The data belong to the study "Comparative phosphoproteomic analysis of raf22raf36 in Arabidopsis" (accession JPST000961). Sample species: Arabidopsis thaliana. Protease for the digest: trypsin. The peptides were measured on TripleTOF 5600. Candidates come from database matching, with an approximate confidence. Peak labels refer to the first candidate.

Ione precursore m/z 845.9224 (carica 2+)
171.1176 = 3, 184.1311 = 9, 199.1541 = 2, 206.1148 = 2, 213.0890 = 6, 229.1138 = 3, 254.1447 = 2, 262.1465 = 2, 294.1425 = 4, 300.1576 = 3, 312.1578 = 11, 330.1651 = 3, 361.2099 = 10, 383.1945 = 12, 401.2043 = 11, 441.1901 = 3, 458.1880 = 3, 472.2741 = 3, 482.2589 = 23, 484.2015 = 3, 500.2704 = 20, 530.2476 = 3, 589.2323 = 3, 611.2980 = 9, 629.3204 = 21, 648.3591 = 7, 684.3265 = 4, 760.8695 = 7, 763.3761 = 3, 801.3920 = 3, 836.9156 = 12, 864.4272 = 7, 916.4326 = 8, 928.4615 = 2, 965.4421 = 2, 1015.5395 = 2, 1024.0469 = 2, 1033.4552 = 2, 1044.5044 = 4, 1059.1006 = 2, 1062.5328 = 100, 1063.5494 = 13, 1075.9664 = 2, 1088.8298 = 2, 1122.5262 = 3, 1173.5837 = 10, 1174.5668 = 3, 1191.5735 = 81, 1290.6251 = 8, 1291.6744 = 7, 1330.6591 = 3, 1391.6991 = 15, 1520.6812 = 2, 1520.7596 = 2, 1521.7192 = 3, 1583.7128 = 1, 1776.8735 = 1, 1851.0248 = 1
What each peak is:
361.2099 y3 +VDK
648.3591 y6 +SSI
763.3761 y7 +D
864.4272 y8 +T
1062.5328 y10 +PT
1191.5735 y11 +E
1290.6251 y12 +V
1391.6991 y13 +T
1520.7596 y14 +E
760.8695 y14++
300.1576 b3 +AVE
401.2043 b4 +T
500.2704 b5 +V
629.3204 b6 +E
928.4615 b9 +PTT
1330.6591 b13
1044.5044 y10-H2O
1173.5837 y11-H2O
1174.5668 y11-NH3
801.3920 y15-H2O++
383.1945 b4-H2O
482.2589 b5-H2O
611.2980 b6-H2O
472.2741 a5
836.9156 p-H2O++
312.1578 int(VET-H2O)
330.1651 int(VET)
Peptide candidates:
#1 AVETVEPTTDSSIVDK: 0.99
Mods: none
Bond coverage: 9 of 15
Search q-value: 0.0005
Observed mass: 1689.830 Da
Termini: one end was not made by the enzyme
Order taken from the database: A1-V2, P7-T8, S11-I13, V14-K16